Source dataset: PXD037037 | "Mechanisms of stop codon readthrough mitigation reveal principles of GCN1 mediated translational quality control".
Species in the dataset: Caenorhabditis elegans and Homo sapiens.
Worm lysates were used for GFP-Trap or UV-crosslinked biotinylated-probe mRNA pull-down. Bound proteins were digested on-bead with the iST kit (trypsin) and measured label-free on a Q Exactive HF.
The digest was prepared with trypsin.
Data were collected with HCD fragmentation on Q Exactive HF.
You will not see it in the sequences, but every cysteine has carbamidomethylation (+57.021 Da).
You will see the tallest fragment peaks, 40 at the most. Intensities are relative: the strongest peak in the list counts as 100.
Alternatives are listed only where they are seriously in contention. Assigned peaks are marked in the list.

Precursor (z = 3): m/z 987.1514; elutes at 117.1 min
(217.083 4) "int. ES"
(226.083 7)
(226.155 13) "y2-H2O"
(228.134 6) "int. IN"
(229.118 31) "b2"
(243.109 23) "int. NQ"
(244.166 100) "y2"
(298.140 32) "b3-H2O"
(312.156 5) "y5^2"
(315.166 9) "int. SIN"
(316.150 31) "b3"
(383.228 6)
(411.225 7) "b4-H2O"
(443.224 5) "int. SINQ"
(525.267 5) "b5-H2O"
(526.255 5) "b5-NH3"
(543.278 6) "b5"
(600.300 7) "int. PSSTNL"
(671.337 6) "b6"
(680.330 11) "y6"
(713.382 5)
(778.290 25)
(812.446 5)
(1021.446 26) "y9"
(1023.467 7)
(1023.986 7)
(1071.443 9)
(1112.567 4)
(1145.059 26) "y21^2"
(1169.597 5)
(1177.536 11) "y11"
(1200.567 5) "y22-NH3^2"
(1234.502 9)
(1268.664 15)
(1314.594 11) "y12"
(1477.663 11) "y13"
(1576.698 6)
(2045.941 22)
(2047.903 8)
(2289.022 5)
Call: VESINQPSSTNLLVYHGVPEDGYTDPK
Estimated confidence: 0.90
PTMs: none
Precursor error: +2.6 ppm
Matched intensity: 73%
Bond coverage: 11 of 26
Protein: Amine oxidase (C34H4.1, O45144)
Taxon: Caenorhabditis elegans
Observed mass: 2958.432 Da
Order taken from the database: V1-E2, I4-N5, P7-V14, G17-V18, P19-D21, Y23-D25, P26-K27